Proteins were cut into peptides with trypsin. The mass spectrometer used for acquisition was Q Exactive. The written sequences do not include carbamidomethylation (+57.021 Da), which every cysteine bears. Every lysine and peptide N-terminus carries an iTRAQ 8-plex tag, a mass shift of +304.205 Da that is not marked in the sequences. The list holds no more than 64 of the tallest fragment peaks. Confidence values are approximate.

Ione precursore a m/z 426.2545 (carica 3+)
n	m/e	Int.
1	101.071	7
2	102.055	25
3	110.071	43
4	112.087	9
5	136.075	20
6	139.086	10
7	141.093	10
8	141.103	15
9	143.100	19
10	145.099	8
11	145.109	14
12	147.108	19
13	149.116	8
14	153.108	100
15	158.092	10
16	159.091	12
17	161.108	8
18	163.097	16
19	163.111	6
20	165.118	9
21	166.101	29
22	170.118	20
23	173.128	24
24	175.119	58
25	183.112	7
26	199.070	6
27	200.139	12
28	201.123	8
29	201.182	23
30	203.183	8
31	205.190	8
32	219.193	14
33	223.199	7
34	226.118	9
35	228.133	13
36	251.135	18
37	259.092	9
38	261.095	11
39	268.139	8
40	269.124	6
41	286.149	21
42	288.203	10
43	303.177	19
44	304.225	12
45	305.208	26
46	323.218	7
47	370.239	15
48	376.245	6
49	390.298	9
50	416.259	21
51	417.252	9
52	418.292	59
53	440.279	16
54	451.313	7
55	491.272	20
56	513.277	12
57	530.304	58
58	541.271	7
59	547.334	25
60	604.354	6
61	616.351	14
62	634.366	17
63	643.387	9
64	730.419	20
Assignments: y1 +R at 175.12 | y2 +Q at 303.18 | y3 +I at 416.26 | y4 +N at 530.30 | y5 +L at 643.39 | y6 +S at 730.42 | b1 +L at 418.29 | b2 +E at 547.33 | b3 +S at 634.37 | y1-NH3 at 158.09 | y2-NH3 at 286.15 | y4-NH3 at 513.28 | a1 at 390.30 | imm. Q at 101.07 | imm. E at 102.06 | imm. R-NH3 at 112.09
Proposed sequence: LESLNIQR [confident]
Formula: C48[13C]7H97N16[15N]O17
Bond coverage: 7 of 7
Observed mass: 1275.742 Da
Order not shown by the fragments: none